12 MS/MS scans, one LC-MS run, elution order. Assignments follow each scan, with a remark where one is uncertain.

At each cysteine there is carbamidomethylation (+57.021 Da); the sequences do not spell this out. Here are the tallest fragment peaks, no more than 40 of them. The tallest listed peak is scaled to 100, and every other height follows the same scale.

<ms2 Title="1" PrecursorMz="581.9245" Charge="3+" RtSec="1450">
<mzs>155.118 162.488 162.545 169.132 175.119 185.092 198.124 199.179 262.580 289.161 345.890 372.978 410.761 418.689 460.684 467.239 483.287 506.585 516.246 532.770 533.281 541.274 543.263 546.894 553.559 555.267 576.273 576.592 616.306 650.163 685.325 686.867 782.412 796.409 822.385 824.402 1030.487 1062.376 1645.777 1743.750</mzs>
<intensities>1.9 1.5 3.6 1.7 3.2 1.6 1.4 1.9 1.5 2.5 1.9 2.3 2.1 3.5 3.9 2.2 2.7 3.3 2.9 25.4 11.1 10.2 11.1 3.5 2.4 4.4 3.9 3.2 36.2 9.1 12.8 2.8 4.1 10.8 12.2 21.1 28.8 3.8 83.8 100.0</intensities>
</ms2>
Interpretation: ERAPSPWHS(+79.97)PTEGGR (90%)
Calculated monoisotopic mass: 1742.7526 Da | Intensity explained: 54% | Precursor neutral mass: 1742.752 Da
Ions assigned:
y1: 175.119
y3: 289.161
y8++: 460.684
b5: 541.274
y6: 616.306
y7-H3PO4: 685.325
a7: 796.409
y8-H3PO4: 822.385
b7: 824.402
b9-H3PO4: 1030.487
p: 1743.750

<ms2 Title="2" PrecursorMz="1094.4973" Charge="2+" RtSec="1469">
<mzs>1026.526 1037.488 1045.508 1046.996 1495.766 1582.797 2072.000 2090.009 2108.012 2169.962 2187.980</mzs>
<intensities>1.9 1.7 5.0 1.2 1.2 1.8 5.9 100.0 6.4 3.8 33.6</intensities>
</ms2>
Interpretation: (-17.03)-QAS(+79.97)QGASGQQRPTTAQGPAQR (50%) / (-17.03)-QASQGAS(+79.97)GQQRPTTAQGPAQR (5%)
Precursor neutral mass: 2186.980 Da
Ions assigned, assuming the first:
y10: 1026.526
p-H3PO4++: 1045.508
y14: 1495.766
y15: 1582.797
p: 2187.980

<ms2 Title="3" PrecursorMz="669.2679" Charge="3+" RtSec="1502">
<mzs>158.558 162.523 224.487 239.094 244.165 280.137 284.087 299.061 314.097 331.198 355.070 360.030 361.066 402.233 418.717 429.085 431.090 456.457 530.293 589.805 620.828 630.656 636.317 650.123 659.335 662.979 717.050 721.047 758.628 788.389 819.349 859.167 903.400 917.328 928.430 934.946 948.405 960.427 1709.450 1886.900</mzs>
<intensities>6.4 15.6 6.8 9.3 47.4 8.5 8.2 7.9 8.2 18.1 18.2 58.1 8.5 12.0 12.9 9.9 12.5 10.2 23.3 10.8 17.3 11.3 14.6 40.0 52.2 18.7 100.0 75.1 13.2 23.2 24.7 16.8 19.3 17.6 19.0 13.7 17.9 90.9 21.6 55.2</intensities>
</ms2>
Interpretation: T(+79.97)KFDSEEEGDEEQASPK (65%) / TKFDS(+79.97)EEEGDEEQASPK (35%)
Precursor neutral mass: 2004.782 Da
Ions assigned, assuming the first:
y2: 244.165
y3: 331.198
y4: 402.233
y5: 530.293
y6: 659.335
b7-H3PO4: 819.349
y8: 903.400
b7: 917.328
y9: 960.427

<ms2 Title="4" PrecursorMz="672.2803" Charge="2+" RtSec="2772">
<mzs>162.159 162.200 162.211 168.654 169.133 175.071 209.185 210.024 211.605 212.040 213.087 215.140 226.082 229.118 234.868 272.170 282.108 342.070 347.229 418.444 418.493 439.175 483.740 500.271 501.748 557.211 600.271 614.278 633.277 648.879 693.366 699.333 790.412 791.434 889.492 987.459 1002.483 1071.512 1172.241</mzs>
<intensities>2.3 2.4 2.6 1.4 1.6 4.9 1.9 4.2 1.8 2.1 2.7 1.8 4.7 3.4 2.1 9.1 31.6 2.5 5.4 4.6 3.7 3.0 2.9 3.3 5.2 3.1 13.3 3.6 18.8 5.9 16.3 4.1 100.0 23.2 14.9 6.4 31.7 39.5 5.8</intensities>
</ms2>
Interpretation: SSS(+79.97)PDPSCVSLK (90%)
Calculated monoisotopic mass: 1342.5476 Da | Intensity explained: 52% | Precursor neutral mass: 1342.546 Da
Ions assigned:
b2: 175.071
PD internal: 213.087
b3: 342.070
y3: 347.229
y9++: 501.748
y6: 693.366
y7: 790.412
y9: 1002.483
y10-H3PO4: 1071.512

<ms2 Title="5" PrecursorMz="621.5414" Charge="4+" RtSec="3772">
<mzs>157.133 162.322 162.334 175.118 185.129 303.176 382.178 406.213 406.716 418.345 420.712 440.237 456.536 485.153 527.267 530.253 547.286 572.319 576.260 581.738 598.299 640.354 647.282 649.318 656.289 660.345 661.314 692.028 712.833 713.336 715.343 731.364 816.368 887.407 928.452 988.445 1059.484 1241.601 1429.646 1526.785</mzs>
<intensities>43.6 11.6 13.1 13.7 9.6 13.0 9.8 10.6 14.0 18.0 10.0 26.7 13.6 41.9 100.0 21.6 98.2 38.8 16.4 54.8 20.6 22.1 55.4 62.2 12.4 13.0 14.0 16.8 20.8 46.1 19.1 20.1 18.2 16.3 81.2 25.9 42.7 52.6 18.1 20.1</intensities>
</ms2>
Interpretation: LESRHSFSS(+79.97)SLLMSSNLSHQR (25%) / LESRHSFSSS(+79.97)LLMSSNLSHQR (20%) / LESRHSFS(+79.97)SSLLMSSNLSHQR (20%) / LESRHS(+79.97)FSSSLLMSSNLSHQR (10%)
Precursor neutral mass: 2482.136 Da
Ions assigned, assuming the first:
y1: 175.118
y2: 303.176
y3: 440.237
y4: 527.267
y9++: 530.253
y5: 640.354
b11-H2O++: 647.282
b11++: 656.289
b12++: 712.833
y15++: 887.407
y8: 928.452
y9: 1059.484

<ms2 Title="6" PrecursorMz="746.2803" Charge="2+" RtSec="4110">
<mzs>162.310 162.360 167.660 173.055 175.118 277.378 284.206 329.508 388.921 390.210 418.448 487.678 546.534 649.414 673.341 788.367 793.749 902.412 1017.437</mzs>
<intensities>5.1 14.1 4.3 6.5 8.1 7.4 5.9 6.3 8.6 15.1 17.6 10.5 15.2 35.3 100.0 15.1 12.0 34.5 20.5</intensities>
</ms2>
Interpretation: SGS(+79.97)YDNDPWGSAR (50%) / S(+79.97)GSYDNDPWGSAR (40%) / SGSY(+79.97)DNDPWGSAR (10%)
Precursor neutral mass: 1490.546 Da
Ions assigned, assuming the first:
y1: 175.118
y4: 390.210
y6: 673.341
y7: 788.367
y8: 902.412
y9: 1017.437

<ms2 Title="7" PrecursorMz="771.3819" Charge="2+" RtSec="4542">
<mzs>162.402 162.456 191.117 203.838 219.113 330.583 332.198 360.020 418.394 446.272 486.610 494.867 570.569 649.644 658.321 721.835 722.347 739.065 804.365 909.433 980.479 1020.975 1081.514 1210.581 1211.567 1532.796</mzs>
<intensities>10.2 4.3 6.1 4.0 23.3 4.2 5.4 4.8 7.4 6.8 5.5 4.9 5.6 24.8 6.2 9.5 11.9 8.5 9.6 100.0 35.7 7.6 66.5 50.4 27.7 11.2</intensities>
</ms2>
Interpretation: FAIETAGYQDTVAR (90%)
Calculated monoisotopic mass: 1540.7522 Da | Intensity explained: 64% | Precursor neutral mass: 1540.749 Da
Ions assigned:
a2: 191.117
b2: 219.113
b3: 332.198
y4: 446.272
y8: 909.433
y9: 980.479
y10: 1081.514
y11: 1210.581

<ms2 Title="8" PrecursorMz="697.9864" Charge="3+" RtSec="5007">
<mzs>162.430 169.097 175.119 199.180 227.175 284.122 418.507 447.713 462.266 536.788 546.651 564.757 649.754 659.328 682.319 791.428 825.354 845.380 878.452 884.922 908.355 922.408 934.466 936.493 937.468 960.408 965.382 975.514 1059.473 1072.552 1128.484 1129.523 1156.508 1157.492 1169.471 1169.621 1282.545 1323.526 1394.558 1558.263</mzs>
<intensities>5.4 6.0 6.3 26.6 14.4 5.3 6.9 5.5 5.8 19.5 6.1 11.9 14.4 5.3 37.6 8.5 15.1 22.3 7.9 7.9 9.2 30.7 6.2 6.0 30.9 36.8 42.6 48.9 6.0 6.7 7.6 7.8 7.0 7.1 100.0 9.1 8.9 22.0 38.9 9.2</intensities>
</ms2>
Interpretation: S(+79.97)M(+15.99)SPHSISPPPSPEIFASK (55%) / SM(+15.99)SPHSIS(+79.97)PPPSPEIFASK (20%) / SM(+15.99)S(+79.97)PHSISPPPSPEIFASK (10%)
Precursor neutral mass: 2090.937 Da
Ions assigned, assuming the first:
y10++: 536.788
y7: 791.428
b8-H3PO4: 825.354
y8: 878.452
b9-H3PO4: 922.408
y9: 975.514
y10: 1072.552
y11: 1169.621

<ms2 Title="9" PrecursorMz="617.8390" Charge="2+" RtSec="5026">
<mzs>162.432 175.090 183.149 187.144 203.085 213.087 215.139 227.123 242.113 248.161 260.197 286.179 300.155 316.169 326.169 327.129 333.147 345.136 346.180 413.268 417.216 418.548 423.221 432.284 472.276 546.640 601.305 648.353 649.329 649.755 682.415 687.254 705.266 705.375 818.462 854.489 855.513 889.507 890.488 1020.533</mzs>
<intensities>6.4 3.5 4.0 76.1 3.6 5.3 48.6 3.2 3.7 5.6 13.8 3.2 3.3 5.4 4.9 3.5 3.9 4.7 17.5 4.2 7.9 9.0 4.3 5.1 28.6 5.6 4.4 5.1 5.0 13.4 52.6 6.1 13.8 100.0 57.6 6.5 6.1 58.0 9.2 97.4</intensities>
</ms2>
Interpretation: TLMALGSEALTK (99%)
Calculated monoisotopic mass: 1233.6639 Da | Intensity explained: 68% | Precursor neutral mass: 1233.663 Da
Ions assigned:
MA-CO internal: 175.090
a2: 187.144
MA internal: 203.085
b2: 215.139
y2: 248.161
y6-NH3++: 316.169
b3: 346.180
b4: 417.216
y4: 432.284
y6: 648.353
y7: 705.375
y8: 818.462
y9: 889.507
y10: 1020.533

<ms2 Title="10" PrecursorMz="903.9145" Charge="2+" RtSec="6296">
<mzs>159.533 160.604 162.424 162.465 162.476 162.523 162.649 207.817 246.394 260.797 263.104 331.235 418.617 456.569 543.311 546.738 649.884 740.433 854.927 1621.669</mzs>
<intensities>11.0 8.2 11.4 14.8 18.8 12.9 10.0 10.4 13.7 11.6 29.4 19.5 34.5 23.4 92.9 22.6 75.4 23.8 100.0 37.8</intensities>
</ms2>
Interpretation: FDIYDIDSKS(+79.97)PDLAK (80%) / FDIYDIDS(+79.97)KSPDLAK (10%)
Precursor neutral mass: 1805.814 Da
Ions assigned, assuming the first:
b2: 263.104
y3: 331.235
y5: 543.311
y7-H3PO4: 740.433
p-H3PO4++: 854.927

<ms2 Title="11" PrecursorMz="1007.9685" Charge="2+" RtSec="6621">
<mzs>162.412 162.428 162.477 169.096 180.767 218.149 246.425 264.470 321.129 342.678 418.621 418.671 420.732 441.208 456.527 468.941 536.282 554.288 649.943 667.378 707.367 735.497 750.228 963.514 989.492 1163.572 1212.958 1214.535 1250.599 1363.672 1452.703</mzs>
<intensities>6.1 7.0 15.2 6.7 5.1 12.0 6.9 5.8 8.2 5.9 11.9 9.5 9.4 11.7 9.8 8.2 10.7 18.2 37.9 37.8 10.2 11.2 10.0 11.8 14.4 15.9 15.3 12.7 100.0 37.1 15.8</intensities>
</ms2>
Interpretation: GLS(+79.97)GGSLLSSSGSNADDVIAK (50%) / GLSGGS(+79.97)LLSSSGSNADDVIAK (40%)
Precursor neutral mass: 2013.922 Da
Ions assigned, assuming the first:
y2: 218.149
b6-H3PO4: 441.208
b7-H3PO4: 554.288
b8-H3PO4: 667.378
y10: 989.492
y12: 1163.572
y13: 1250.599
y14: 1363.672

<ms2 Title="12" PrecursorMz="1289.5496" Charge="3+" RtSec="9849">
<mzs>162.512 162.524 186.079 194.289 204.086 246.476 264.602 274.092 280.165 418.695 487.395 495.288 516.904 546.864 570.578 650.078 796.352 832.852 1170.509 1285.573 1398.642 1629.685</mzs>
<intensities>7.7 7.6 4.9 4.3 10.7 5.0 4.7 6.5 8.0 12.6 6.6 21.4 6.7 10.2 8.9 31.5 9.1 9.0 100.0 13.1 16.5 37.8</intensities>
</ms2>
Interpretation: SKS(+79.97)PLPPLDEEDEEFDDTLACLDPYNCDLNFK (45%) / S(+79.97)KSPLPPLDEEDEEFDDTLACLDPYNCDLNFK (15%)
Precursor neutral mass: 3865.627 Da
Ions assigned, assuming the first:
b5-H3PO4: 495.288
y6: 796.352
y9: 1170.509
y10: 1285.573
y11: 1398.642
y13: 1629.685

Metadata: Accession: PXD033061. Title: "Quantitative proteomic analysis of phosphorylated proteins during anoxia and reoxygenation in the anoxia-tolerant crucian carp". organism=Carassius carassius. The digesting enzyme was trypsin. Recorded on Q Exactive.